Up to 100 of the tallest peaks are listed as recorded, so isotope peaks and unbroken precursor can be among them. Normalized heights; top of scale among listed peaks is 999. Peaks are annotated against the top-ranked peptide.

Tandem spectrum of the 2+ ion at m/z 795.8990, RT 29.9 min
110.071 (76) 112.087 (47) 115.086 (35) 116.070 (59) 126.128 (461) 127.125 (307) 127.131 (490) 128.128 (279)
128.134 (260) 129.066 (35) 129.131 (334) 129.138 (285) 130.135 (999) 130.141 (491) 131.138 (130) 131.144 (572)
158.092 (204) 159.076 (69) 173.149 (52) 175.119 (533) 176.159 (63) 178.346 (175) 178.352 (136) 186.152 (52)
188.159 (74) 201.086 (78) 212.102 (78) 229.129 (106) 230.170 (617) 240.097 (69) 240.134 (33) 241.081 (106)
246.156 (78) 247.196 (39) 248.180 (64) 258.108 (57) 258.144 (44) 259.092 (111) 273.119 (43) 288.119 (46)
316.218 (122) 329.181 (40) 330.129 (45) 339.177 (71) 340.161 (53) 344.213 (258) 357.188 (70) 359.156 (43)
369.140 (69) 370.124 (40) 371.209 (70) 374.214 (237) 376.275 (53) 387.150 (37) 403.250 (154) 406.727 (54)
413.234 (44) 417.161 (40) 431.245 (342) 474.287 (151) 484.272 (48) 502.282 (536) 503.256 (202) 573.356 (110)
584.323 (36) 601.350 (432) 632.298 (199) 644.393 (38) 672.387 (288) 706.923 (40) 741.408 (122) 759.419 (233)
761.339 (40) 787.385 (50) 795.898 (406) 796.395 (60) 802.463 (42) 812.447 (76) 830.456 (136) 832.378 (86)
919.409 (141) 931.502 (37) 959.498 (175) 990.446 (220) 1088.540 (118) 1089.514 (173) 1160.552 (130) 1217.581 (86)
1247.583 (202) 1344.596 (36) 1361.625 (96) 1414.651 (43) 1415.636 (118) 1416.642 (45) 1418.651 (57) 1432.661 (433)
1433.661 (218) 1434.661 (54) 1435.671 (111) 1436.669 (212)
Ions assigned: 112.087 = immonium R-NH3 | 126.128 = reporter | 127.125 = reporter | 127.131 = reporter | 128.128 = reporter | 128.134 = reporter | 129.131 = reporter | 129.138 = reporter | 130.135 = reporter | 130.141 = reporter | 131.138 = reporter | 131.144 = reporter | 158.092 = y(1)-NH3 | 159.076 = int(SA) | 175.119 = y(1) | 201.086 = int(AE) | 229.129 = y(2)-NH3 | 230.170 = intact tag | 240.097 = int(EQ-H2O) | 240.134 = int(SAV-H2O) | 241.081 = int(EE-H2O) | 246.156 = y(2) | 258.108 = int(EQ) | 258.144 = int(SAV) | 259.092 = int(EE) | 288.119 = int(SAE) | 316.218 = a(1) | 329.181 = int(SAVA) | 330.129 = int(AEE) | 344.213 = b(1) | 357.188 = y(3)-NH3 | 359.156 = int(ASAE) | 369.140 = int(EEQ-H2O) | 374.214 = y(3) | 387.150 = int(EEQ) | 403.250 = a(2) | 413.234 = b(2)-H2O | 417.161 = int(SAEE) | 431.245 = b(2) | 474.287 = a(3) | 484.272 = b(3)-H2O | 502.282 = b(3) | 503.256 = y(4) | 573.356 = a(4) | 584.323 = b(4)-NH3 | 601.350 = b(4) | 632.298 = y(5) | 644.393 = a(5) | 672.387 = b(5) | 741.408 = b(6)-H2O | 759.419 = b(6) | 761.339 = y(6) | 787.385 = prec-NH3++ | 795.898 = prec++ | 796.395 = prec++ 13C | 802.463 = a(7) | 812.447 = b(7)-H2O | 830.456 = b(7) | 832.378 = y(7) | 919.409 = y(8) | 931.502 = a(8) | 959.498 = b(8) | 990.446 = y(9) | 1088.540 = b(9) | 1089.514 = y(10) | 1160.552 = y(11) | 1217.581 = b(10) | 1247.583 = y(12)
Hits: {"[TMT6plex]-NSAVASAEEEQAR": 0.99}
Modified residues: a TMT 6/10/11-plex tag on the N-terminus
Theoretical neutral mass: 1589.7848 Da
Error: -0.9 ppm
Share of listed intensity explained: 82%
Cleavages seen: 12 of 12
Observed mass: 1589.783 Da

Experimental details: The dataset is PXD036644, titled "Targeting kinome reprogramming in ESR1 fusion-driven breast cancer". Species listed for the study: Homo sapiens and Mus musculus. Sample details: material: patient-derived xenograft tumor; clinical group: ER-positive breast cancer; fraction: 04. Digested with trypsin. The measurements used LTQ Orbitrap as the mass spectrometer and HCD for fragmentation.